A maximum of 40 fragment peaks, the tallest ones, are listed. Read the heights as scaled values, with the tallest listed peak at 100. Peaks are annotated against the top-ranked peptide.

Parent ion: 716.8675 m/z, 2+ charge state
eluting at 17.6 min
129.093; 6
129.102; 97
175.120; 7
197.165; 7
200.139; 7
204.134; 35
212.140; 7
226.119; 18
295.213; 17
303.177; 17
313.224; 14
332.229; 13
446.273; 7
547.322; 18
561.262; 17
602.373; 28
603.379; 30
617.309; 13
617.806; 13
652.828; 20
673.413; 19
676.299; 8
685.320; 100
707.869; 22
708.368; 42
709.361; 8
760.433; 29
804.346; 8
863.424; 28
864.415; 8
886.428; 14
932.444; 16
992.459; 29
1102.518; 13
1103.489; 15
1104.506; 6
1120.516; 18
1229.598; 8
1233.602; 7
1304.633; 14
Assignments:
204.134	y2
332.229	y3
446.273	y4
547.322	y5
863.424	y8
992.459	y9
1120.516	y10
1233.602	y11
617.309	y11 2+
1304.633	y12
652.828	y12 2+
200.139	b2
313.224	b3
886.428	b8
1229.598	b11
129.102	y1-H2O
1102.518	y10-H2O
1103.489	y10-NH3
295.213	b3-H2O
707.869	p-H2O 2+
708.368	p-NH3 2+
617.806	y11 2+ isotope
ID: KAIQESNDTNKGK
Est. probability: 0.99
Modifications: none; Molecular formula: C58H101N19O23; Intensity explained: 58%; Bond coverage: 9 of 12; Measured neutral mass: 1431.720 Da; Order not fixed by the main ion series: S6-D8, G12-K13

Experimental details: The sample originates from Homo sapiens. Conditions of this sample: material: cell line; strain: PEO4. Proteins were proteolysed with trypsin. Fragmentation | HCD.